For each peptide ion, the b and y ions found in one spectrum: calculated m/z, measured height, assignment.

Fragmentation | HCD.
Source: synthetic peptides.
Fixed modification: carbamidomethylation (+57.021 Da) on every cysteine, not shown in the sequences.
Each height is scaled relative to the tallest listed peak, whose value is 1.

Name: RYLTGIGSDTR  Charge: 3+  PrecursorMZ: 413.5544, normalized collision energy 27
175.119|0.03 [y1]
239.616|0.04 [y4++]
268.127|0.02 [y5++]
276.167|0.51 [y2]
320.172|0.05 [b2]
391.194|0.13 [y3]
433.256|0.08 [b3]
478.226|0.10 [y4]
534.303|0.07 [b4]
535.247|0.86 [y5]
591.325|1.00 [b5]
648.331|0.03 [y6]
704.409|0.08 [b6]
705.353|0.04 [y7]
761.430|0.02 [b7]

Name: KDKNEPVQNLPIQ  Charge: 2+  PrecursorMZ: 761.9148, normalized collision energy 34
147.076|0.70 [y1]
244.129|0.07 [b2]
260.160|0.23 [y2]
357.213|1.00 [y3]
372.224|0.05 [b3]
406.219|0.01 [b7++]
470.248|0.03 [b8++]
486.267|0.03 [b4]
527.270|0.14 [b9++]
583.812|0.11 [b10++]
615.310|0.27 [b5]
632.338|0.10 [b11++]
688.880|0.03 [b12++]
712.362|0.08 [b6]
811.431|0.11 [b7]
939.489|0.08 [b8]
1053.532|0.12 [b9]
1166.616|0.31 [b10]
1376.753|0.01 [b12]

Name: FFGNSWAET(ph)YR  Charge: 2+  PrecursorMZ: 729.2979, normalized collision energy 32
175.119|0.61 [y1]
295.144|0.97 [b2]
338.182|1.00 [y2]
352.166|0.47 [b3]
719.276|0.66 [y5]
905.355|0.51 [y6]
992.387|0.49 [y7]
1163.452|0.99 [y9]

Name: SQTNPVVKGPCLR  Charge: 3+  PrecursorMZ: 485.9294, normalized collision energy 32
175.119|0.09 [y1]
216.098|0.57 [b2]
273.147|0.04 [y4++]
288.203|0.01 [y2]
301.658|0.04 [y5++]
317.146|0.04 [b3]
365.705|0.10 [y6++]
415.239|0.10 [y7++]
431.188|0.01 [b4]
448.234|0.04 [y3]
464.773|0.05 [y8++]
504.777|0.03 [b10++]
513.300|0.96 [y9++]
528.241|0.01 [b5]
545.286|0.23 [y4]
570.321|0.16 [y10++]
602.308|1.00 [y5]
620.845|0.35 [y11++]
730.403|0.59 [y6]
829.471|0.51 [y7]
928.540|0.09 [y8]
1025.592|0.17 [y9]

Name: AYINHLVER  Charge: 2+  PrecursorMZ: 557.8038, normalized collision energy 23
175.119|0.44 [y1]
235.108|0.73 [b2]
304.162|0.15 [y2]
348.192|0.21 [b3]
384.212|0.32 [y6++]
403.230|0.30 [y3]
440.754|0.98 [y7++]
462.235|0.13 [b4]
516.314|0.34 [y4]
522.285|0.40 [y8++]
599.294|0.22 [b5]
653.373|0.46 [y5]
712.378|0.17 [b6]
767.416|1.00 [y6]
880.500|0.82 [y7]

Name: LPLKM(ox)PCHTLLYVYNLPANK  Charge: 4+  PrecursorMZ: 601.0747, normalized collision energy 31
147.113|0.08 [y1]
211.144|0.09 [b2]
215.126|0.06 [y4++]
261.156|0.19 [y2]
324.228|0.03 [b3]
332.193|0.09 [y3]
410.222|0.02 [y7++]
429.246|1.00 [y4]
452.323|0.02 [b4]
542.330|0.19 [y5]
547.778|0.11 [b9++]
601.647|0.03 [y15+++]
604.320|0.32 [b10++]
656.373|0.30 [y6]
660.862|0.54 [b11++]
742.394|0.64 [b12++]
791.928|0.37 [b13++]
819.436|0.21 [y7]
873.460|0.10 [b14++]
930.481|0.07 [b15++]

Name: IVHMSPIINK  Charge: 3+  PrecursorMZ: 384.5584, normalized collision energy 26
147.113|0.28 [y1]
187.624|0.01 [y3++]
213.160|0.03 [b2]
241.133|0.03 [b4++]
244.166|0.26 [y4++]
261.156|0.60 [y2]
284.649|0.10 [b5++]
292.692|0.34 [y5++]
333.176|0.31 [b6++]
350.219|0.39 [b3]
374.240|1.00 [y3]
470.258|0.22 [y8++]
487.324|0.26 [y4]
519.792|0.24 [y9++]
568.291|0.68 [b5]
584.377|0.32 [y5]
665.344|0.17 [b6]
671.409|0.09 [y6]
778.428|0.09 [b7]
802.449|0.16 [y7]

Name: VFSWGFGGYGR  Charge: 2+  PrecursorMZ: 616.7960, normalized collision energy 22
175.119|0.02 [y1]
232.140|0.06 [y2]
247.144|0.79 [b2]
334.176|0.34 [b3]
395.204|0.03 [y3]
450.212|0.10 [y8++]
452.225|0.09 [y4]
493.728|0.34 [y9++]
509.247|0.41 [y5]
520.255|0.06 [b4]
567.262|0.20 [y10++]
577.277|0.06 [b5]
656.315|0.27 [y6]
713.337|0.90 [y7]
724.345|0.05 [b6]
781.367|0.01 [b7]
899.416|0.33 [y8]
986.448|1.00 [y9]
1133.516|0.06 [y10]